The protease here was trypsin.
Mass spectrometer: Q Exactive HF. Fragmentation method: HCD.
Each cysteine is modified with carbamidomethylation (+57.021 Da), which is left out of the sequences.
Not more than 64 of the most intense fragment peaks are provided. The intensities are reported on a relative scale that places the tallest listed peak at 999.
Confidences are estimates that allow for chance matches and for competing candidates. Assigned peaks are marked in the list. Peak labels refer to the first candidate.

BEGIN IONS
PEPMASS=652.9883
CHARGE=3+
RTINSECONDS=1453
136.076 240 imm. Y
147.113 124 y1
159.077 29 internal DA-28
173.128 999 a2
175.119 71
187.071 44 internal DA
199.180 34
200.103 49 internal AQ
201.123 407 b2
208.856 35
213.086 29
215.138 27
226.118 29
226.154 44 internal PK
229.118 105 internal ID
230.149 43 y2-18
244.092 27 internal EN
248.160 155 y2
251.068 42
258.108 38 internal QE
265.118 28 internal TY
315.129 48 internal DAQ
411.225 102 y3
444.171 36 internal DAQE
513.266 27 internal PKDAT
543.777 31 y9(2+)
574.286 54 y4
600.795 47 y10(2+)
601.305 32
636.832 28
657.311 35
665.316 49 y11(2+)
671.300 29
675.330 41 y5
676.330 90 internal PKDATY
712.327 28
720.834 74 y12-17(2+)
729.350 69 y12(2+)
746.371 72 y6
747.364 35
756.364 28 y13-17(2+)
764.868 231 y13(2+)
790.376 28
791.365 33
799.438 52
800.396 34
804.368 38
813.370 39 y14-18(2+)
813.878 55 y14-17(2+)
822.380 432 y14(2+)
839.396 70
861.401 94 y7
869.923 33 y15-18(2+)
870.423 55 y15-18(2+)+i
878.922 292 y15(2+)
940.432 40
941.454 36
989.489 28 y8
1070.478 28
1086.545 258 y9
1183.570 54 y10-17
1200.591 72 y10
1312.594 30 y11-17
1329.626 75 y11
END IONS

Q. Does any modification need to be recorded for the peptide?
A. No modification to report.

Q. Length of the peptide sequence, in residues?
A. The peptide is 17 residues long.

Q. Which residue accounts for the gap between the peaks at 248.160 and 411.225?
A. Observed 163.065, residue mass 163.063, matched to tyrosine (Y).

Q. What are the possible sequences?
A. SLIDAQENPKDATYYTK (confidence 0.99)